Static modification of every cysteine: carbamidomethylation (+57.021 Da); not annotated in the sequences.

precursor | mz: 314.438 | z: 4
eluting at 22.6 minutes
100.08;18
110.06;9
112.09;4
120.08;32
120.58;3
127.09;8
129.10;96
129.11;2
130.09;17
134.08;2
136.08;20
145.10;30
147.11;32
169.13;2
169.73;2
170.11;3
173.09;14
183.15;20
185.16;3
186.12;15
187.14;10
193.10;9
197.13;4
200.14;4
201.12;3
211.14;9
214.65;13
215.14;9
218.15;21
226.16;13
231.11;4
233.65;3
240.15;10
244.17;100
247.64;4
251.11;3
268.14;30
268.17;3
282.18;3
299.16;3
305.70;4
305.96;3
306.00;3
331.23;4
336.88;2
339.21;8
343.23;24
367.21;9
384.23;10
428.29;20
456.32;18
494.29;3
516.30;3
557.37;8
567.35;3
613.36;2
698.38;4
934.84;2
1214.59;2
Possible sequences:
  [Gln->pyro-Glu]-QRVQFGKPIAK - high, 99%
Modified residues: cyclisation to pyroglutamate on the N-terminus
Theoretical neutral mass: 1253.7244 Da
Share of listed intensity explained: 44%
Bonds covered: 6 of 10
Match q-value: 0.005
Protein: Acyl-CoA dehydrogenase, short-chain specific (acdB, Q188I5)
Position in protein: 265-275
Identified fragments: 112.09 [immonium R-17] | 120.08 [immonium F] | 129.10 [y1-18] | 129.11 [immonium R] | 130.09 [y1-17] | 147.11 [y1] | 200.14 [y2-18] | 201.12 [y2-17] | 214.65 [y4^2+] | 218.15 [y2] | 240.15 [a2] | 251.11 [b2-17] | 268.14 [b2] | 282.18 [int. PIA] | 331.23 [y3] | 339.21 [a3] | 367.21 [b3] | 384.23 [int. RVQ] | 428.29 [y4]

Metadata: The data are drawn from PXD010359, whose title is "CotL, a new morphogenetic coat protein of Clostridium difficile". Species of origin: Clostridioides difficile 630. Spore protein pellets in 8 M urea/100 mM NH4HCO3, sonicated, reduced (TCEP), alkylated (iodoacetamide), digested with Lys-C then trypsin, C18 desalted; nLC-1000 coupled to Q Exactive HF, DDA. Recorded for this sample: strain: 630; material: spores; extract: total spore proteins, urea 8 M. Enzyme: trypsin. Fragmentation by HCD; spectra measured on Q Exactive HF.